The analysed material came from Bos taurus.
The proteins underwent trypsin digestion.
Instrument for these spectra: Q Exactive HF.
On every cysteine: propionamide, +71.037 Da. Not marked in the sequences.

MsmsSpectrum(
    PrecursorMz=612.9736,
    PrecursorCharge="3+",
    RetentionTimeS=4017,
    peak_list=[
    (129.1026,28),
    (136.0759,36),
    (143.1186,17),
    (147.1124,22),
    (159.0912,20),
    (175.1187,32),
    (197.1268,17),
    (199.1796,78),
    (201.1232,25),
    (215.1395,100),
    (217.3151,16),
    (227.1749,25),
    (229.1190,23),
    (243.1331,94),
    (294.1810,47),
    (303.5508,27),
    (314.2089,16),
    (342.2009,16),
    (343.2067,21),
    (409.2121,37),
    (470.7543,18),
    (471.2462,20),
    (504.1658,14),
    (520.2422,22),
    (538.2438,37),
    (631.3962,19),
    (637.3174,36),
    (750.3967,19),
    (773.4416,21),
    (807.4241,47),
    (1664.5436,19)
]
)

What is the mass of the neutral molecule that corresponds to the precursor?
Applying (m/z − 1.00728) × 3 yields 1835.899 Da.

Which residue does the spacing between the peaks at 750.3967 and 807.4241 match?
The gap comes to 57.0274. The residue that fits is glycine (G), residue mass 57.0215.

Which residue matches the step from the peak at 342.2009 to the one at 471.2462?
The distance between the peaks is 129.0453, which fits the residue mass of glutamate (E), 129.0426.

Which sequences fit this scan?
{"LEVELGNM[Oxidation]QGLVEDFK": "high"}

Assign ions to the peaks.
147.1124: y1, 294.1810: y2, 409.2121: y3, 538.2438: y4, 637.3174: y5, 750.3967: y6, 807.4241: y7, 243.1331: b2, 342.2009: b3, 471.2462: b4, 129.1026: y1-H2O, 520.2422: y4-H2O, 215.1395: a2, 314.2089: a3, 201.1232: internal EV-CO, 229.1190: internal EV

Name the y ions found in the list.
y1, y2, y3, y4, y5, y6 and y7.

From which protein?
Keratin, type II cytoskeletal 8 (KRT8, P05786), residues 168 to 183 (other genes whose proteins hold it: 2).

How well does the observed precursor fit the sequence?
Error in ppm: +0.8 (calculated m/z 612.9731).

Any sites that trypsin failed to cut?
No, none.